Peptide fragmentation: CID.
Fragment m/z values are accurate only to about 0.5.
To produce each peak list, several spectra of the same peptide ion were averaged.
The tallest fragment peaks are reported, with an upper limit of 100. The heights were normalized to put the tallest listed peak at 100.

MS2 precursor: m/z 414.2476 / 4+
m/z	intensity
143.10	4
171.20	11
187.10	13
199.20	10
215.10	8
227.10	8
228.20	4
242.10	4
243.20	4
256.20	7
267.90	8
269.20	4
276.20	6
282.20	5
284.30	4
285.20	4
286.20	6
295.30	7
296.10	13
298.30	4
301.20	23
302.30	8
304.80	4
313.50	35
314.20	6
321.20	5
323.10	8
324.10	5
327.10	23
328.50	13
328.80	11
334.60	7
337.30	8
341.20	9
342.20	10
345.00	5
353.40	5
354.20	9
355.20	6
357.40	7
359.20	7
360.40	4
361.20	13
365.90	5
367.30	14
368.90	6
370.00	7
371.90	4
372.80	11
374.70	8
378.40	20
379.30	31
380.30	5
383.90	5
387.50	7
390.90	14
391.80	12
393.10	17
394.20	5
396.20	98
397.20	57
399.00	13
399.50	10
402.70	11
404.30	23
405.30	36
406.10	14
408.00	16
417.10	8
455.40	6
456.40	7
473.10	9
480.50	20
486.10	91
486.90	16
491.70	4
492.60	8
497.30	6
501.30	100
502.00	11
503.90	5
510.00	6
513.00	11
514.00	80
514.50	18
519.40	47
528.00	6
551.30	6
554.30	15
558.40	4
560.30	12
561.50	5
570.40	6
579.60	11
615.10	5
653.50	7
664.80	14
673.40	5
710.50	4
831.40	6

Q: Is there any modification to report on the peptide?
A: The answer is no.

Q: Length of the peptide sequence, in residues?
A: 16 residues long.

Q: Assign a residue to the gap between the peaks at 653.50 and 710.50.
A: The interval measures 57.00 and matches glycine (G), residue mass 57.02.

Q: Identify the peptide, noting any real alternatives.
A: VVKVAGVGLSALFHEK (high)

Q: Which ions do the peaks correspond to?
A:
171.20 → a2
199.20 → b2
276.20 → y2
327.10 → b3 or b7²⁺
337.30 → y5²⁺
372.80 → y6²⁺
396.20 → y3-NH3
473.10 → y8²⁺
486.10 → y14³⁺
497.30 → b5
501.30 → y9²⁺
519.40 → y15³⁺
554.30 → b6
560.30 → y4
579.60 → y11²⁺
653.50 → b7
673.40 → y5
710.50 → b8
831.40 → y7

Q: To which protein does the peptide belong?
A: Small ribosomal subunit protein uS12A (rps23, P0CT75), residues 122 to 137 (other genes whose proteins hold it: 1).